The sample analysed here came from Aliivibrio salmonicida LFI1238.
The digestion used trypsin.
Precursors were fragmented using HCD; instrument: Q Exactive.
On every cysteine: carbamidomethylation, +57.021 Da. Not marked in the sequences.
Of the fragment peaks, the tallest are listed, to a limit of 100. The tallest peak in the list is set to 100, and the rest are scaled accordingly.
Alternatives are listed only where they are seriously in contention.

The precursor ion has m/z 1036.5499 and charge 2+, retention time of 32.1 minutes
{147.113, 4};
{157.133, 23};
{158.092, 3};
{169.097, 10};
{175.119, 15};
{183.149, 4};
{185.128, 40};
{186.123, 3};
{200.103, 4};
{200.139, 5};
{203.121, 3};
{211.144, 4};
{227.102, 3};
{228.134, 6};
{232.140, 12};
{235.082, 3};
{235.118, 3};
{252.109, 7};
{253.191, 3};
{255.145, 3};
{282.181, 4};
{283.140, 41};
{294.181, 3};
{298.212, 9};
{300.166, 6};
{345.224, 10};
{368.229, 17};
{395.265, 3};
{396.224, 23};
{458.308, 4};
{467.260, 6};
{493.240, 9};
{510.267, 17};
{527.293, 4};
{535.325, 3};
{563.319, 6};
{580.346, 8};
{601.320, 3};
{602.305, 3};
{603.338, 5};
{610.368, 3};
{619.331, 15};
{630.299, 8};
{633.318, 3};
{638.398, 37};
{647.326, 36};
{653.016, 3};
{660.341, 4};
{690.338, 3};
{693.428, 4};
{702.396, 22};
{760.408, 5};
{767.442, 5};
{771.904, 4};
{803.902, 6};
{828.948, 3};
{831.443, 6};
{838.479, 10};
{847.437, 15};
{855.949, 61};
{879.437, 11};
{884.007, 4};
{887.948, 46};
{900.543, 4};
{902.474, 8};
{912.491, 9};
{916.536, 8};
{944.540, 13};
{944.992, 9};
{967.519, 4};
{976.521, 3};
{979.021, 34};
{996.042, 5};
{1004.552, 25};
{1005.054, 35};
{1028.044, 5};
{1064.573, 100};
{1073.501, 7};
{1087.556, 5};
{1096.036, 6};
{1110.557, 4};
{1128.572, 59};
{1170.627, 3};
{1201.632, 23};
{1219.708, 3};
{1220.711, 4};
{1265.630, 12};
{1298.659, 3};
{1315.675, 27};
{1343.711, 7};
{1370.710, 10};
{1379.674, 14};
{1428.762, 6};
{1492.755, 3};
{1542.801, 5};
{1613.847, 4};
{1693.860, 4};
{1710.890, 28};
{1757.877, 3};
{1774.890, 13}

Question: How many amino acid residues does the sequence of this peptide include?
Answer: Length: 19 residues.

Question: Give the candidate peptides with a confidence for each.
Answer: {"AIIPANINHPEAEPM(+15.99)IIGR": 0.99}

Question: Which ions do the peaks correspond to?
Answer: y1 175.119, y2 232.140, y3 345.224, y4 458.308, y6 702.396, y7 831.443, y8 902.474, y10 1128.572, y11 1265.630, y11 2+ 633.318, y12 1379.674, y12 2+ 690.338, y13 1492.755, y14 2+ 803.902, y16 1774.890, y16 2+ 887.948, b2 185.128, b3 298.212, b4 395.265, b6 580.346, b7 693.428, b11 1170.627, b13 1370.710, y1-NH3 158.092, y6-CH4SO 638.398, y7-CH4SO 767.442, y8-CH4SO 838.479, y9-CH4SO 967.519, y10-CH4SO 1064.573, y10-H2O 1110.557, y11-CH4SO 1201.632, y11-CH4SO 2+ 601.320, y12-CH4SO 1315.675, y13-CH4SO 1428.762, y14-CH4SO 1542.801, y14-CH4SO 2+ 771.904, y15-CH4SO 1613.847, y16-CH4SO 1710.890, y16-NH3 1757.877, y16-CH4SO 2+ 855.949, y16-NH3 2+ 879.437, b6-NH3 563.319, a2 157.133, precursor-CH4SO 2+ 1004.552, precursor-NH3 2+ 1028.044, internal IPA 282.181, internal PAN 283.140, internal IPAN 396.224, internal PANIN 510.267, internal PANINH 647.326, precursor-CH4SO 2+ M+1 1005.054

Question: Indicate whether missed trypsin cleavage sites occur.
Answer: Zero.